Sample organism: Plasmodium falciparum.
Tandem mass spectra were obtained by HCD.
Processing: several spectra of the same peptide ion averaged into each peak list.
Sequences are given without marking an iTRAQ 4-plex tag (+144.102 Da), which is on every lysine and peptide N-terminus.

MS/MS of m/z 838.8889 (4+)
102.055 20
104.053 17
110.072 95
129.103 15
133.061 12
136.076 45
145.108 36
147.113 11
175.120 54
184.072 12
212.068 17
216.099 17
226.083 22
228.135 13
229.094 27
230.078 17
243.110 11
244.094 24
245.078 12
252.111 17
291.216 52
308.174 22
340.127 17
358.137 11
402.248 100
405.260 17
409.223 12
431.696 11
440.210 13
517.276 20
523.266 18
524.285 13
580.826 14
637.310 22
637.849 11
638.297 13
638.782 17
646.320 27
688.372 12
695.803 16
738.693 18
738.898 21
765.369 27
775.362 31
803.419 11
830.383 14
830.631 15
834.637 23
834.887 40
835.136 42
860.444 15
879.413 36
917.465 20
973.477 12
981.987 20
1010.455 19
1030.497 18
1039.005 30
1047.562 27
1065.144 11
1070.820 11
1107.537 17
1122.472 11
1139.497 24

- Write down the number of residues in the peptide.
  Length: 25 residues.

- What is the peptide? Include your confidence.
  1. YTNNQNMEHNENNETTNIKEEDLNR (99%)

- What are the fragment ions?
  175.120 (y1); 402.248 (y3); 517.276 (y4); 646.320 (y5); 775.362 (y6); 1047.562 (y7); 524.285 (y7^2+); 580.826 (y8^2+); 637.849 (y9^2+); 688.372 (y10^2+); 738.898 (y11^2+); 803.419 (y12^2+); 860.444 (y13^2+); 917.465 (y14^2+); 981.987 (y15^2+); 1039.005 (y16^2+); 1107.537 (y17^2+); 738.693 (y17^3+); 308.174 (b1); 409.223 (b2); 523.266 (b3); 637.310 (b4); 765.369 (b5); 879.413 (b6); 1010.455 (b7); 1139.497 (b8); 638.782 (b9^2+); 695.803 (b10^2+); 973.477 (y15-NH3^2+); 1122.472 (b8-NH3); 834.637 (parent-NH3^4+); 216.099 (int TN); 226.083 (int NE-H2O); 228.135 (int NI); 229.094 (int NN); 243.110 (int NQ); 244.094 (int NE); 245.078 (int ED); 252.111 (int HN); 340.127 (int NEN-H2O); 358.137 (int NEN); 102.055 (imm(E)); 104.053 (imm(M)); 110.072 (imm(H)); 136.076 (imm(Y)); 145.108 (whole tag); 834.887 (parent-NH3^4+ M+1); 835.136 (parent-NH3^4+ M+2)

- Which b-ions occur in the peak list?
  b1, b2, b3, b4, b5, b6, b7, b8, b9 and b10.

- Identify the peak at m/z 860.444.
  m/z: 860.444 | Ion: y13^2+ | Description: the last 13 residues (NETTNIKEEDLNR), charge 2+